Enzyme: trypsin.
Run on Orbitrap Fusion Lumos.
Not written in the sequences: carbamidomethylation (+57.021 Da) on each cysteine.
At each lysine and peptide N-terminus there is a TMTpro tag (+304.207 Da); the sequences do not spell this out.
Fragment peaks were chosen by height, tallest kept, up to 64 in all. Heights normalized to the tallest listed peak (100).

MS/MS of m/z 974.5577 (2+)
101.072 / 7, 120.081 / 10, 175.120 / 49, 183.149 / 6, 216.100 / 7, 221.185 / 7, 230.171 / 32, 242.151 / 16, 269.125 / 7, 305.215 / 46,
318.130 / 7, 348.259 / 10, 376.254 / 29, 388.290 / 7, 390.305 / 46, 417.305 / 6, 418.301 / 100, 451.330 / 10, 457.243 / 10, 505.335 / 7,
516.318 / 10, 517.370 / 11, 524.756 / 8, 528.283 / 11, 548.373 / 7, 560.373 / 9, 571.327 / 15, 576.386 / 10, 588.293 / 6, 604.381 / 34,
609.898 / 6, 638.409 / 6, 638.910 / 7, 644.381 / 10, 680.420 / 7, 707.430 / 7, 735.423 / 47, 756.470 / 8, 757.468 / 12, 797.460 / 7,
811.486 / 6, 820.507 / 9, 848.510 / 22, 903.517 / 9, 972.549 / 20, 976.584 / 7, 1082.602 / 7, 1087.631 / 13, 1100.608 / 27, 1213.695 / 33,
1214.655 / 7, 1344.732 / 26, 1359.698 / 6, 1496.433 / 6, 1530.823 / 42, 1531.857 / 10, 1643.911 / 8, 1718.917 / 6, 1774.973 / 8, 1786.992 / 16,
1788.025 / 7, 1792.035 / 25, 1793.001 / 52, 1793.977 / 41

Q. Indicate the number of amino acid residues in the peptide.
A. Length: 13 residues.

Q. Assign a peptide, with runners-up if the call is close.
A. LWMIQSQIQVIER (firm)

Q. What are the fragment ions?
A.
Imm-Q 101.072
y1 175.120
internal QS 216.100
internal IQ 242.151
whole tag 305.215
internal WM 318.130
a1 390.305
b1 418.301
internal IQSQ 457.243
y4 516.318
a2 576.386
b2 604.381
y5 644.381
a3 707.430
b3 735.423
y6 757.468
a4 820.507
b4 848.510
y8 972.549
b5 976.584
y9-H2O 1082.602
y9 1100.608
y10 1213.695
y11 1344.732
y12 1530.823
b10 1531.857